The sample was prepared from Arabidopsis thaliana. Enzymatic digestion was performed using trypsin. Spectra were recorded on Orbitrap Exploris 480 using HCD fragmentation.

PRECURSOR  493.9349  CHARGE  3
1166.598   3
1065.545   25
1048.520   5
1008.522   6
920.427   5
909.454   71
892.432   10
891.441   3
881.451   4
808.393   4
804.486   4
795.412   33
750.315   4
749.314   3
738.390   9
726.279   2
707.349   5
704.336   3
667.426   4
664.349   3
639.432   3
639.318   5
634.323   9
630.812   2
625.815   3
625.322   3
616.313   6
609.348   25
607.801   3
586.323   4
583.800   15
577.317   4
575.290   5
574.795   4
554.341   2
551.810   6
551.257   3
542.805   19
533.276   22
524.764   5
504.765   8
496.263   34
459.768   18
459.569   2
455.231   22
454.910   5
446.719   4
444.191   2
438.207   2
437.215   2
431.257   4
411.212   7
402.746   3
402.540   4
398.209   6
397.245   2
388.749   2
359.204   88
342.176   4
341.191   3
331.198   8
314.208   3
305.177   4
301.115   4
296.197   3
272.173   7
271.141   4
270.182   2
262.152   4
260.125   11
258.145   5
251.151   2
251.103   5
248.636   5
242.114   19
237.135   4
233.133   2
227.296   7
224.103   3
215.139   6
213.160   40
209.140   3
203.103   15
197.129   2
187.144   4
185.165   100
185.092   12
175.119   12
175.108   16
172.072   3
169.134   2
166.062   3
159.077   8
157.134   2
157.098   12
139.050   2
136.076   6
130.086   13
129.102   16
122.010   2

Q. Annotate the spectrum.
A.
ion	m/z
a2	185.165
y3	359.204
y8	909.454
b2	213.160
y4	496.263
y7	795.412
y5	609.348
y10	1065.545
y8^2+	455.231
y10^2+	533.276
int TTG-H2O	242.114
int TT-CO	175.108
int GV-CO	129.102
y11^2+	583.800
int TT	203.103
int GV	157.098
int PS	185.092
y1	175.119
int TTG	260.125
y8-NH3	892.432
y6	738.390
y12^2+	634.323
y9^2+	504.765
int TG	159.077
y9	1008.522
int LT	215.139
y7^2+	398.209
y10-NH3^2+	524.764
y4^2+	248.636
int TGV	258.145
y10-NH3	1048.520
y11-NH3^2+	575.290
y2	262.152
int LT-CO	187.144
y8-NH3^2+	446.719
y11-H2O^2+	574.795
y5^2+	305.177
int GVN	271.141
int NGE	301.115
y3-NH3	342.176
y11	1166.598
b3	314.208
y12-NH3^2+	625.815
y3-H2O	341.191
y12-H2O^2+	625.322
b3-H2O	296.197
int NG	172.072
y8-H2O	891.441
int LT-H2O	197.129
int GELH	437.215
b4-H2O	397.245
int LH	251.151

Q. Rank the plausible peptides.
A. VLTTGVNGELHPSR, 0.99

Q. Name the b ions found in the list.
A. b2 and b3.

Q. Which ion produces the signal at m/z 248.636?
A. Identity of m/z 248.636: y4^2+ - the last 4 residues (HPSR), charge 2+.

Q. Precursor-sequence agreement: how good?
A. The error is -0.9 ppm, given a calculated m/z of 493.9353.